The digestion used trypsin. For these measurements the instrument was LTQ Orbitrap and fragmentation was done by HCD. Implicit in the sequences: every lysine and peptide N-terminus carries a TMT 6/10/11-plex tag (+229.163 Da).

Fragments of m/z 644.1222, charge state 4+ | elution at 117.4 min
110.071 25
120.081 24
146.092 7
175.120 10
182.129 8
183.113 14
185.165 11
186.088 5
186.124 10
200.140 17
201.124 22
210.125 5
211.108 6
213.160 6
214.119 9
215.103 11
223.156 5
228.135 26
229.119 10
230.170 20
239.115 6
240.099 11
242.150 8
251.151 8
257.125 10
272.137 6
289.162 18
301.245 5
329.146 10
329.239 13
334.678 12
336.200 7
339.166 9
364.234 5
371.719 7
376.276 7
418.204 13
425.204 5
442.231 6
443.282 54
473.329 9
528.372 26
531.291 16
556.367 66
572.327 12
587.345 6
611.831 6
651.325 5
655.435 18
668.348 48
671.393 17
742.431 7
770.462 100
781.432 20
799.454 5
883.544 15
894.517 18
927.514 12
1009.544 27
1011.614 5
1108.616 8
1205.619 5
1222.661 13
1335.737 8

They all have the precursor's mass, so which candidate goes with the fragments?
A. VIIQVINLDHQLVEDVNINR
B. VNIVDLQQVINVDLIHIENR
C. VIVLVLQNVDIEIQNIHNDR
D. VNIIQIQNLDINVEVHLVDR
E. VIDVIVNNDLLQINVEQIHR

Best fit: B

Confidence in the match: almost certain
Peak assignments: 175.12 y1, 289.16 y2, 418.20 y3, 531.29 y4, 668.35 y5, 334.68 y5(2+), 781.43 y6, 894.52 y7, 1009.54 y8, 1108.62 y9, 1222.66 y10, 611.83 y10(2+), 1335.74 y11, 329.24 b1, 443.28 b2, 556.37 b3, 655.44 b4, 770.46 b5, 883.54 b6, 1011.61 b7, 272.14 y2-NH3, 651.33 y5-NH3, 1205.62 y10-NH3, 301.25 a1, 528.37 a3, 185.17 internal IV-CO, 186.12 internal NV-CO, 200.14 internal NI-CO, 201.12 internal DL-CO, 213.16 internal IV, 214.12 internal NV, 215.10 internal VD, 223.16 internal IH-CO, 228.14 internal NI, 229.12 internal DL, 242.15 internal LQ, 251.15 internal IH, 257.13 internal QQ, 329.15 internal NVD, 364.23 internal LIH, 442.23 internal NIVD, 110.07 imm(H), 230.17 intact tag